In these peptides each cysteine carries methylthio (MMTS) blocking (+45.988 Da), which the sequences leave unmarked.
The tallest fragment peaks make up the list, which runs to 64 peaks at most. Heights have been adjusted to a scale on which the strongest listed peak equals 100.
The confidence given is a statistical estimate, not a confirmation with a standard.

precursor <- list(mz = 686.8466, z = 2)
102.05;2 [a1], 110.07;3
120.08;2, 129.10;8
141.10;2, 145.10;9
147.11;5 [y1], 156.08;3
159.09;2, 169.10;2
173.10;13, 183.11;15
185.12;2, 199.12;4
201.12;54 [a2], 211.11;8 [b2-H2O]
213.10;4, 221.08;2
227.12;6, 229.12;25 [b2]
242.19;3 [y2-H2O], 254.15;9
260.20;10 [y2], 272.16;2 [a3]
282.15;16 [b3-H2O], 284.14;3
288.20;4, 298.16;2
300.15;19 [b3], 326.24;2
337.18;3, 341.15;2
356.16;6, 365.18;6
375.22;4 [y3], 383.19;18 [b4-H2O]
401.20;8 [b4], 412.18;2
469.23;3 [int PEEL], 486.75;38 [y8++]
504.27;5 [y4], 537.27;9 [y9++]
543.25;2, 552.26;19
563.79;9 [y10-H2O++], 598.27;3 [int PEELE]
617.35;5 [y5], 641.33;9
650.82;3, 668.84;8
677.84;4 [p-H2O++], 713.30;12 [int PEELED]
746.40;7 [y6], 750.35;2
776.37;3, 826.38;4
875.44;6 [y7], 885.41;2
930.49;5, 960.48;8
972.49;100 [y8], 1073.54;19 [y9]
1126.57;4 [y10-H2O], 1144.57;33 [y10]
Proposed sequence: EVATPEELEDLK, very strong
Mods: none; Molecular formula: C59H97N13O24; Matched intensity: 71%; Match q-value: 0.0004; Source protein: F-BAR domain-containing protein (HPBE_LOCUS9834, A0A3P7ZEG5); Residues: 483-494; Protein's organism: Heligmosomoides polygyrus; Precursor neutral mass: 1371.679 Da

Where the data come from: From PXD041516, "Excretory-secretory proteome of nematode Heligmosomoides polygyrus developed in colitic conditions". The analysed material came from Heligmosomoides polygyrus bakeri. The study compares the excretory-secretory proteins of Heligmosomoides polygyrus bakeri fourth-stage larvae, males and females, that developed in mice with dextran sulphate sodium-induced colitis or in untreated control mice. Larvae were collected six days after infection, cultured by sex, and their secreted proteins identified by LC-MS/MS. Conditions of this sample: material: excretory-secretory products; time: L4 stage (6 days post infection). Proteins were subjected to digestion with trypsin. The mass spectrometer was LTQ Orbitrap Elite.